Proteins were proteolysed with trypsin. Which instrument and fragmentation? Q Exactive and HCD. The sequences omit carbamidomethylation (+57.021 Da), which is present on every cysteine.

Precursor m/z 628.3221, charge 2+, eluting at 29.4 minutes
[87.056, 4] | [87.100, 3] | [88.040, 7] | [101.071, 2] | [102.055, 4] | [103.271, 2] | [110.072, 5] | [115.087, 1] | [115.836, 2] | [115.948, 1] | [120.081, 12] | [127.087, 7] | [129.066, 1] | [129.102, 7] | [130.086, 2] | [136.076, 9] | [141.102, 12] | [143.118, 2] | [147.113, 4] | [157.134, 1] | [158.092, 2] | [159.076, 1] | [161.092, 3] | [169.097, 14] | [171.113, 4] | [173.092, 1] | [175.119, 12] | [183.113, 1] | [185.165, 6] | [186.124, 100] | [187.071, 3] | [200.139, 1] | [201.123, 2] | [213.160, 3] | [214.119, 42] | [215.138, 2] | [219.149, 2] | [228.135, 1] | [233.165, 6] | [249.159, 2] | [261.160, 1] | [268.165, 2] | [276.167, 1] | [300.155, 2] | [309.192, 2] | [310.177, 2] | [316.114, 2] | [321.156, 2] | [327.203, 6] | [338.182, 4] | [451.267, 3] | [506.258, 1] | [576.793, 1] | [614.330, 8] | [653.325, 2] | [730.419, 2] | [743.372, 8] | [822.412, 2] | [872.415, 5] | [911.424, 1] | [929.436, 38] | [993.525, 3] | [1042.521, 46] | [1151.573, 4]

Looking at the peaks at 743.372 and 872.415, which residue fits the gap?
Observed difference: 129.043. Matching residue: glutamate (E). Residue mass: 129.043.

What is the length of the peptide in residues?
Residues: 10.

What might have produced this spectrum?
NVLGEEYLYR
How sure: almost certain

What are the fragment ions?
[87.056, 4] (a1) | [87.100, 3] (?) | [88.040, 7] (?) | [101.071, 2] (?) | [102.055, 4] (immonium E) | [103.271, 2] (?) | [110.072, 5] (?) | [115.087, 1] (?) | [115.836, 2] (?) | [115.948, 1] (?) | [120.081, 12] (?) | [127.087, 7] (?) | [129.066, 1] (?) | [129.102, 7] (?) | [130.086, 2] (?) | [136.076, 9] (immonium Y) | [141.102, 12] (?) | [143.118, 2] (internal-LG-CO) | [147.113, 4] (?) | [157.134, 1] (?) | [158.092, 2] (y1-NH3) | [159.076, 1] (internal-GE-CO) | [161.092, 3] (?) | [169.097, 14] (?) | [171.113, 4] (internal-LG) | [173.092, 1] (?) | [175.119, 12] (y1) | [183.113, 1] (?) | [185.165, 6] (internal-VL-CO) | [186.124, 100] (a2) | [187.071, 3] (internal-GE) | [200.139, 1] (?) | [201.123, 2] (?) | [213.160, 3] (internal-VL) | [214.119, 42] (b2) | [215.138, 2] (?) | [219.149, 2] (?) | [228.135, 1] (?) | [233.165, 6] (?) | [249.159, 2] (?) | [261.160, 1] (?) | [268.165, 2] (?) | [276.167, 1] (?) | [300.155, 2] (internal-LGE) | [309.192, 2] (b3-H2O) | [310.177, 2] (b3-NH3) | [316.114, 2] (internal-GEE) | [321.156, 2] (y2-NH3) | [327.203, 6] (b3) | [338.182, 4] (y2) | [451.267, 3] (y3) | [506.258, 1] (?) | [576.793, 1] (?) | [614.330, 8] (y4) | [653.325, 2] (?) | [730.419, 2] (?) | [743.372, 8] (y5) | [822.412, 2] (?) | [872.415, 5] (y6) | [911.424, 1] (y7-H2O) | [929.436, 38] (y7) | [993.525, 3] (?) | [1042.521, 46] (y8) | [1151.573, 4] (?)

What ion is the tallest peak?
The ion a2 accounts for m/z 186.124: the first 2 residues (NV), charge 1+, minus CO.

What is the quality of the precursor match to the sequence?
Compared with the calculated m/z (628.3195), the error amounts to +4.1 ppm.